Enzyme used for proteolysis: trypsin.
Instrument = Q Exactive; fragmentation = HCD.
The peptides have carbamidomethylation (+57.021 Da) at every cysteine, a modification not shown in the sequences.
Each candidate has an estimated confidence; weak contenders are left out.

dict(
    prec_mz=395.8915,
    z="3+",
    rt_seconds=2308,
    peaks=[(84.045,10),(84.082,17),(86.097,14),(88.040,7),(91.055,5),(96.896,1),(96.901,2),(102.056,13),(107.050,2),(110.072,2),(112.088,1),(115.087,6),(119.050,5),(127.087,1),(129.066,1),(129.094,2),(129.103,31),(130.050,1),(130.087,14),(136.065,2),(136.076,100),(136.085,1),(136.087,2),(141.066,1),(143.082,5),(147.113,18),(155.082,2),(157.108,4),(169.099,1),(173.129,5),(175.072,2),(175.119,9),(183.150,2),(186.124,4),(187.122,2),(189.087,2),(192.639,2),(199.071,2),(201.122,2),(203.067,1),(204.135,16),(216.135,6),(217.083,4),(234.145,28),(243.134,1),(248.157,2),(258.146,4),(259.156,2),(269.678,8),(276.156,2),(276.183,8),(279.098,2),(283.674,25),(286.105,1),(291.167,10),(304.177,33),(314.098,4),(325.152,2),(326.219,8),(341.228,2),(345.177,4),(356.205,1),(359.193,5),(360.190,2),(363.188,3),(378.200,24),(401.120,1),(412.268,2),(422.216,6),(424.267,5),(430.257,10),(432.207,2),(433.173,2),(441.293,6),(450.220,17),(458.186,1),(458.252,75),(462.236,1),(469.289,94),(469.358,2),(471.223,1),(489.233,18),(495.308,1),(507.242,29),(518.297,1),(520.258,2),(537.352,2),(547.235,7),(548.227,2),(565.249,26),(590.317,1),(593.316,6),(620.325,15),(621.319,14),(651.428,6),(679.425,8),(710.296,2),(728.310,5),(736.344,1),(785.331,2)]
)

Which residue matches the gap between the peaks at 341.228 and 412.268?
Measured gap 71.040 versus residue mass 71.037: a match to alanine (A).

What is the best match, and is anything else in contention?
LRAAGPLESSGK
Confidence in the match: 0.99
Other candidates: none found

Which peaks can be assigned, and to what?
mz,ion
84.045,imm(E-H2O)
84.082,imm(K-NH3)
86.097,imm(L/I)
102.056,imm(E)
112.088,imm(R-NH3)
127.087,b2-NH3++
129.103,y1-H2O
130.087,y1-NH3
147.113,y1
186.124,y2-H2O
204.135,y2
283.674,b6++
291.167,y3
341.228,b3
356.205,int RAAG
359.193,y7++
360.190,y4-H2O
378.200,y4
412.268,b4
441.293,a5
469.289,b5
489.233,y5-H2O
507.242,y5
620.325,y6
651.428,a7
679.425,b7
Probable co-eluting peptide: RFPGYDSESK/3 at m/z 395.86, with y2 234.145, b2 304.177, y3 363.188, y4 450.220, b4 458.252, y5 565.249, b5 621.319, y6 728.310, b6 736.344, y7 785.331